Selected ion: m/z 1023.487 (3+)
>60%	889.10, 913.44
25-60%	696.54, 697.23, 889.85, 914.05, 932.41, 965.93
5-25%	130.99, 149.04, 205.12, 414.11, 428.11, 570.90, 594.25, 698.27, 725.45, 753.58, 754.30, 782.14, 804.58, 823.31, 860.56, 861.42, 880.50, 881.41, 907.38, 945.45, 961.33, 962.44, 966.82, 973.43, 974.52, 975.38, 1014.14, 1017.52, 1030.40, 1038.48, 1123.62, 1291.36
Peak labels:
414.11	y4
428.11	b5
697.23	y7
698.27	y7 iso1
725.45	y15++
754.30	y16++
782.14	b17++
804.58	y17++
823.31	b9
880.50	y19-H2O++ or b10
889.10	y19++
913.44	y29+++
932.41	y30+++
974.52	y21++
1017.52	precursor-H2O+++
1038.48	y22++
1123.62	y24++
1291.36	b14
Candidate: GDTGPP(+15.99)GPQGLQGLP(+15.99)GTGGPP(+15.99)GENGKPGEP(+15.99)GPK
ID confidence: 0.30
Measured neutral mass: 3067.439 Da

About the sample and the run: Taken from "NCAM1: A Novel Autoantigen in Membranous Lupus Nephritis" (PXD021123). This sample is of Homo sapiens origin. Digestion: trypsin. The peptide ions were fragmented by HCD; the mass spectrometer was Orbitrap Fusion Lumos. Fragment masses are of low resolution, good to about 0.5 m/z.